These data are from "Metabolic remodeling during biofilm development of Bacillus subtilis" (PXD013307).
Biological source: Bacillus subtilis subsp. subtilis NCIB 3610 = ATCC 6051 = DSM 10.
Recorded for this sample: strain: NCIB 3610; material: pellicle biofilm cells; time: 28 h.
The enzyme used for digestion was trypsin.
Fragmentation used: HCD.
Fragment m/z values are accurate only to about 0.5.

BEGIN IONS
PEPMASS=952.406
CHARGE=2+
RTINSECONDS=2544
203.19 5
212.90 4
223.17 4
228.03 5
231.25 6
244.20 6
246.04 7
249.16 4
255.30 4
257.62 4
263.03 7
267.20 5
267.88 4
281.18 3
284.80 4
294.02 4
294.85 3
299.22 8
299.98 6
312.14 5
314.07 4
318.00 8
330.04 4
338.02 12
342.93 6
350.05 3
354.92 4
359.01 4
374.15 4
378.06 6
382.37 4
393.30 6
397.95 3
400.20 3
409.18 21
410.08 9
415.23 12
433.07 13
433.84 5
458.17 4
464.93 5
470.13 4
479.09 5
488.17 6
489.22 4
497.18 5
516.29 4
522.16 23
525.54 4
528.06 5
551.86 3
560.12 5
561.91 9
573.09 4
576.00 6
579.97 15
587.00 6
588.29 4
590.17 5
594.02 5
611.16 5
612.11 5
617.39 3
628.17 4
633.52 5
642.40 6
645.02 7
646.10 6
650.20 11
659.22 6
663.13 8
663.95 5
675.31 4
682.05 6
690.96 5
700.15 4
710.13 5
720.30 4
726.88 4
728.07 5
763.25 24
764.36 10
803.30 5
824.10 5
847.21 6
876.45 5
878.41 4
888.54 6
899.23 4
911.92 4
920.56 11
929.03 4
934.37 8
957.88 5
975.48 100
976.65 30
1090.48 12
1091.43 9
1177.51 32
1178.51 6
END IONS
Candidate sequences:
  SDDDM(ox)FSDPDLQLAYR, 99%
Modified residues: oxidation on M5; Calculated monoisotopic mass: 1902.7942 Da; Matched intensity: 45%; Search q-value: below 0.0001; Source protein: HTH-type transcriptional regulator Xre (xre, P23789); Stretches of unproven order: S1-D3, Y15-R16
Fragment ions: 318.00 is b3; 338.02 is y2; 409.18 is y3; 433.07 is b4; 522.16 is y4; 561.91 is b5-H2O; 579.97 is b5; 650.20 is y5; 763.25 is y6; 764.36 is y6 isotope; 878.41 is y7; 975.48 is y8; 976.65 is y8 isotope; 1090.48 is y9; 1091.43 is y9 isotope; 1177.51 is y10; 1178.51 is y10 isotope